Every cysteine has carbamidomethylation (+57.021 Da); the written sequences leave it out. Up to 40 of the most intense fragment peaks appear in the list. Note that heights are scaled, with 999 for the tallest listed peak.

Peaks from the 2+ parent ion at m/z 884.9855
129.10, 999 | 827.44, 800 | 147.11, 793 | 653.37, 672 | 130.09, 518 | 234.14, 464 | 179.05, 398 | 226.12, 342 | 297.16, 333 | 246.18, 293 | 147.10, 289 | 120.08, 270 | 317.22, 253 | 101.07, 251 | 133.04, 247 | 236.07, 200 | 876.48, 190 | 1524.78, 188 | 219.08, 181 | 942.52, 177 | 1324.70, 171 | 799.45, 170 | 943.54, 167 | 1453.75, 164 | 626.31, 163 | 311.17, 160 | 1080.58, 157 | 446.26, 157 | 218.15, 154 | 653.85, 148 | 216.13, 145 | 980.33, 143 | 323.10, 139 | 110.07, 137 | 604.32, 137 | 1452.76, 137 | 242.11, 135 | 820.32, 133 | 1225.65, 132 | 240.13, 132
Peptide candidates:
- RPEYPALPGVGSVEAVK, probability 90%
PTMs: none
Error: +2.5 ppm
Share of listed intensity explained: 45%
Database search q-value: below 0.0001
Residues whose order the peaks leave open: R1-L7, P8-V10, G11-V13
Explained peaks:
- y1-H2O, 129.10
- b7, 827.44
- y1, 147.11
- y1-NH3, 130.09
- y2, 246.18
- y3, 317.22
- y10, 942.52
- a7, 799.45
- b14 13C, 1453.75
- int PGVG, 311.17
- b10, 1080.58
- y4, 446.26
- b13-NH3++, 653.85
- b14, 1452.76

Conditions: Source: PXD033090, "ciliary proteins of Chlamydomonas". Source species: Chlamydomonas reinhardtii. Conditions of this sample: strain: 21gr (CC-1690, mt+); genotype: wild type; material: cilia. Protease used: trypsin. Run on Q Exactive HF, fragmented with HCD.